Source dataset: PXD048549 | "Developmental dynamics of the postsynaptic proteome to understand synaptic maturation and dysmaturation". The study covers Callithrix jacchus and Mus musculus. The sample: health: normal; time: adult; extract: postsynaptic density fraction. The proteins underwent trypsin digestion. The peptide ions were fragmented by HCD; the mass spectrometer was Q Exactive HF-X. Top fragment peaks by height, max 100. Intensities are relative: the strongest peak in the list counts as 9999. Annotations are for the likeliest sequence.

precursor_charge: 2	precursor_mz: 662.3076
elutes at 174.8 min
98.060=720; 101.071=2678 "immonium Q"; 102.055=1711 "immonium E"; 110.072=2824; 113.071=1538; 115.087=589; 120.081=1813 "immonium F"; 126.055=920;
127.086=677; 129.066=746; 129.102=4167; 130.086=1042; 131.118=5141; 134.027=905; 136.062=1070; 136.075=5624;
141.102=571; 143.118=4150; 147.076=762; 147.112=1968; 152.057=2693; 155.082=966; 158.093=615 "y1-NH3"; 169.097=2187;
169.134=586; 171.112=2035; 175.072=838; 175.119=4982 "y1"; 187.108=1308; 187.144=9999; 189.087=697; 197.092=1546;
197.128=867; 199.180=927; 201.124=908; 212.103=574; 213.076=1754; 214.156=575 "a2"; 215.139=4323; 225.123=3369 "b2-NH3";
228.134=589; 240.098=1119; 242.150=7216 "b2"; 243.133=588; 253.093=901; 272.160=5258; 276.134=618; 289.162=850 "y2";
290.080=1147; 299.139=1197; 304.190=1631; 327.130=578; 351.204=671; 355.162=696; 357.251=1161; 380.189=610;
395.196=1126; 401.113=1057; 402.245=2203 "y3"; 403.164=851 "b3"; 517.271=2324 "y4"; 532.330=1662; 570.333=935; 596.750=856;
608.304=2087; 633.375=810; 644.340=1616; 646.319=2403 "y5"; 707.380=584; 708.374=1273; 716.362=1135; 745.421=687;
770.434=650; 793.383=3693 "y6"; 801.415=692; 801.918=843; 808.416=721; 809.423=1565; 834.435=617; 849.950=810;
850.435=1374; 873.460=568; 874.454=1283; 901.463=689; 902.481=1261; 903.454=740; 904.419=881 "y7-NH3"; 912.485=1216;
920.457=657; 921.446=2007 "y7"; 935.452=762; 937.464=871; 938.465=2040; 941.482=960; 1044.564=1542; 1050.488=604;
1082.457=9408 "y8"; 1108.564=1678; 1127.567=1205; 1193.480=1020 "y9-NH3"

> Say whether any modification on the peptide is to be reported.
Yes. To report: carboxymethylation on C3.

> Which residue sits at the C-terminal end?
Arginine, i.e. R.

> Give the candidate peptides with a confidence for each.
IQC(cm)QFEDLNR - 99%

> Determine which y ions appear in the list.
y1, y2, y3, y4, y5, y6, y7 and y8.

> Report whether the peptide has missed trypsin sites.
No.